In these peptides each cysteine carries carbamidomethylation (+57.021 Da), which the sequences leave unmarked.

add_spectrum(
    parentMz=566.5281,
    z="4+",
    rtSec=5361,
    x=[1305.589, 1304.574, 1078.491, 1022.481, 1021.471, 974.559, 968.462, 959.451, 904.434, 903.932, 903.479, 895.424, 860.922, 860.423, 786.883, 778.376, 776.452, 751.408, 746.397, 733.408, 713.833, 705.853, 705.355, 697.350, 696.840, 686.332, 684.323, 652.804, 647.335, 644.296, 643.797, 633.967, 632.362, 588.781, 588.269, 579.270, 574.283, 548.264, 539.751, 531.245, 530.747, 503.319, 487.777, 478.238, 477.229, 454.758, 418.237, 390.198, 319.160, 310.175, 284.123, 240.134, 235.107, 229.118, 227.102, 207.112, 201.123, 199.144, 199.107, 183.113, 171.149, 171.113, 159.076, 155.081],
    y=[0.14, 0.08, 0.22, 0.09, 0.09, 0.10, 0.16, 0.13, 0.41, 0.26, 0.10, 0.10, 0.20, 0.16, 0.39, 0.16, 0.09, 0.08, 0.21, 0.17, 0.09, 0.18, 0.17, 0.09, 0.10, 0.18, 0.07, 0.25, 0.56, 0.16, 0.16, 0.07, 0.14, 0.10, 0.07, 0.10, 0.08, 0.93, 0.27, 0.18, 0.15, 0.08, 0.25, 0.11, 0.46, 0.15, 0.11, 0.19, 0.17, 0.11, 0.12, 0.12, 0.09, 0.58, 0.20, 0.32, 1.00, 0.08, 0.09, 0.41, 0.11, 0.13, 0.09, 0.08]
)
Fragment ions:
mz,ion
503.319,y4+
632.362,y5+
733.408,y6+
705.355,y11++
786.883,y12++
860.423,y13++
903.932,y14++
968.462,y15++
229.118,b2+
696.840,y11-NH3++
778.376,y12-NH3++
895.424,y14-NH3++
959.451,y15-H2O++
310.175,b3-H2O+
201.123,a2+
705.853,y11++ iso1
860.922,y13++ iso1
904.434,y14++ iso1
Best candidate: EVVESFYDRYNQTEEKVK - 99%
Mods: none; Mass error: +1.3 ppm; Bond coverage: 9 of 17; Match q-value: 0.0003; Protein match: Glutamyl-tRNA(Gln) amidotransferase subunit A (gatA, O66610); Precursor neutral mass: 2262.083 Da; Order taken from the database: E1-V2, D8-Q12, E15-K18

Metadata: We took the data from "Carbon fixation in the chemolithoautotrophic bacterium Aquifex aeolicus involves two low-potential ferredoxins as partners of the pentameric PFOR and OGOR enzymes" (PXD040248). The sample analysed here came from Aquifex aeolicus. Recorded for this sample: strain: VF5; material: cells; medium: SME mineral medium with H2/CO2 and thiosulfate; time: late exponential phase; extract: soluble fraction. For digestion, trypsin was used. Run on Q Exactive, fragmented with HCD.